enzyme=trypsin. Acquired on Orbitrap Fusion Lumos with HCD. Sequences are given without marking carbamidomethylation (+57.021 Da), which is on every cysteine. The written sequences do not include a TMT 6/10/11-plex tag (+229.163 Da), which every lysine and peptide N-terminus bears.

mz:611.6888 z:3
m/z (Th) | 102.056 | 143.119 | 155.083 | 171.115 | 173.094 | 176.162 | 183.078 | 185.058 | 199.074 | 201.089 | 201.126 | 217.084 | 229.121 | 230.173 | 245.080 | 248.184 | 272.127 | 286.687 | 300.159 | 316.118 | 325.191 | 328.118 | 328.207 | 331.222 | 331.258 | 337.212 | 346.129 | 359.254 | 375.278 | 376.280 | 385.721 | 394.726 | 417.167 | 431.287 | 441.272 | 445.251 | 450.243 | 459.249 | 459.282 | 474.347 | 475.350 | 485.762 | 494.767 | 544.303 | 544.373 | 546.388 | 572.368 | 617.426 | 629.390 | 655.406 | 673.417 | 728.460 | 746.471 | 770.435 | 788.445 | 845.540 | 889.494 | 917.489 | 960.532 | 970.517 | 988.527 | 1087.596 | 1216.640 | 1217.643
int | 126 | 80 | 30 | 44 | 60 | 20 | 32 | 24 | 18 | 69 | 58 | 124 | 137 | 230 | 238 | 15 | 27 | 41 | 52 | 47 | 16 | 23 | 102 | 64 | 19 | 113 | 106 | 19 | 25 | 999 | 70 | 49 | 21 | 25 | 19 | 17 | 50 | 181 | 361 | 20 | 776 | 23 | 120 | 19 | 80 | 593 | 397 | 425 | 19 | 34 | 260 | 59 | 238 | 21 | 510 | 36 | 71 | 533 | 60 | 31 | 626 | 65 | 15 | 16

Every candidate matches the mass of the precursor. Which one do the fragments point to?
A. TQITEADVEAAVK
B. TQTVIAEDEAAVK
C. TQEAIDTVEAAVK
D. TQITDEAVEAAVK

Answer: D

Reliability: 0.99
Peaks accounted for:
immonium E: 102.056
AV-CO internal: 143.119
AV internal: 171.115
EA-CO internal: 173.094
EA-H2O internal: 183.078
TD-H2O internal: 199.074
EA internal: 201.089
VE-CO internal: 201.126
TD internal: 217.084
VE internal: 229.121
intact tag: 230.173
DE internal: 245.080
EAA internal: 272.127
EAV internal: 300.159
DEA internal: 316.118
TDE-H2O internal: 328.118
b1: 331.222
TDE internal: 346.129
y1-NH3: 359.254
y1: 376.280
TDEA internal: 417.167
a2: 431.287
b2-H2O: 441.272
b2: 459.282
y2: 475.350
a3: 544.373
y3: 546.388
b3: 572.368
y4: 617.426
b4-H2O: 655.406
b4: 673.417
y5-H2O: 728.460
y5: 746.471
b5-H2O: 770.435
b5: 788.445
y6: 845.540
a6: 889.494
b6: 917.489
a7: 960.532
b7-H2O: 970.517
b7: 988.527
b8: 1087.596
b9: 1216.640
b9+i: 1217.643